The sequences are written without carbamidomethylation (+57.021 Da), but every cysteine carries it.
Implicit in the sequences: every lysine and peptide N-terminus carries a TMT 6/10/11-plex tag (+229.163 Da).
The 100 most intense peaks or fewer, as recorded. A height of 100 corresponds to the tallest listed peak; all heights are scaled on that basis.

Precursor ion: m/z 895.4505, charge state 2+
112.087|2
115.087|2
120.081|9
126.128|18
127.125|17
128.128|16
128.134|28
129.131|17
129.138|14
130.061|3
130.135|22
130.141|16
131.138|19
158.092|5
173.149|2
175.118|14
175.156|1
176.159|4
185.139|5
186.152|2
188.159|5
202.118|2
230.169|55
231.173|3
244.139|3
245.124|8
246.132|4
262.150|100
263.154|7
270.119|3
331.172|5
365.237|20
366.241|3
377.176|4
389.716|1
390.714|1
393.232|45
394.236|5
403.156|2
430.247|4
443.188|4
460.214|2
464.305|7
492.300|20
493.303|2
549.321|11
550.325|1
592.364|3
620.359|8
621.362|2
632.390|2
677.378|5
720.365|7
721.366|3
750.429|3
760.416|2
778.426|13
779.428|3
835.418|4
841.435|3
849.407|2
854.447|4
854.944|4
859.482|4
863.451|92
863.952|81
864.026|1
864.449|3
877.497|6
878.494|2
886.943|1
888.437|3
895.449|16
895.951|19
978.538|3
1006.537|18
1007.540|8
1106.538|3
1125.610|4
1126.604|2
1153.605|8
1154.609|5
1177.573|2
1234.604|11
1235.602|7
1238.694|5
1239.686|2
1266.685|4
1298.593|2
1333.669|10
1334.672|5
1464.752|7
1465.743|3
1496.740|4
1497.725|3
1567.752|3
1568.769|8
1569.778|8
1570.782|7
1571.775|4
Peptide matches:
  YVGAGTVEFIM[+15.9949]DSR 0.99
Formula: C76[13C]4H125N18[15N]O25S | Theoretical neutral mass: 1788.8919 Da | Mass error: -3.1 ppm | Bonds covered: 13 of 13 | Protein match: Methylcrotonoyl-CoA carboxylase subunit alpha, mitochondrial (Mccc1, Q99MR8) | Organism: Mus musculus | Observed mass: 1788.886 Da | Stretches of unproven order: none
Peak annotations: R-NH3 immonium 112.087; F immonium 120.081; reporter 126.128; reporter 127.125; reporter 128.128; reporter 128.134; reporter 129.131; reporter 129.138; reporter 130.135; reporter 130.141; reporter 131.138; y1-NH3 158.092; y1 175.118; cleaved tag 230.169; cleaved tag 13C 231.173; y2-H2O 244.139; y2-NH3 245.124; y2 262.150; y2 13C 263.154; a1 365.237; a1 13C 366.241; y3 377.176; b1 393.232; b1 13C 394.236; y4-CH4SO 460.214; a2 464.305; b2 492.300; b2 13C 493.303; b3 549.321; b3 13C 550.325; a4 592.364; b4 620.359; b4 13C 621.362; b5 677.378; y6-CH4SO 720.365; y6-CH4SO 13C 721.366; a6 750.429; b6-H2O 760.416; b6 778.426; b6 13C 779.428; y7-CH4SO 849.407; b7-H2O 859.482; precursor-CH4SO++ 863.451; precursor-CH4SO++ 13C 863.952; precursor-CH4SO++ 13C2 864.449; b7 877.497; b7 13C 878.494; precursor++ 895.449; precursor++ 13C 895.951; a8 978.538; b8 1006.537; b8 13C 1007.540; y10-CH4SO 1106.538; a9 1125.610; a9 13C 1126.604; b9 1153.605; b9 13C 1154.609; y11-CH4SO 1177.573; y12-CH4SO 1234.604; y12-CH4SO 13C 1235.602; a10 1238.694; b10 1266.685; y12 1298.593; y13-CH4SO 1333.669; y13-CH4SO 13C 1334.672; b12-CH4SO 1464.752

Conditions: Source organism: Mus musculus. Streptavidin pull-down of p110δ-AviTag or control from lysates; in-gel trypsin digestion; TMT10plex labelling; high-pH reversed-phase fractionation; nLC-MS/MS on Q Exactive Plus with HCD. Sample conditions: material: CD4+ T cell blasts; extract: streptavidin affinity purification; mixed: p110δ-AviTag vs control pull-down, unstimulated vs TCR-stimulated. Digestion protease: trypsin. Peptides were fragmented with HCD and the spectra were recorded on Q Exactive Plus.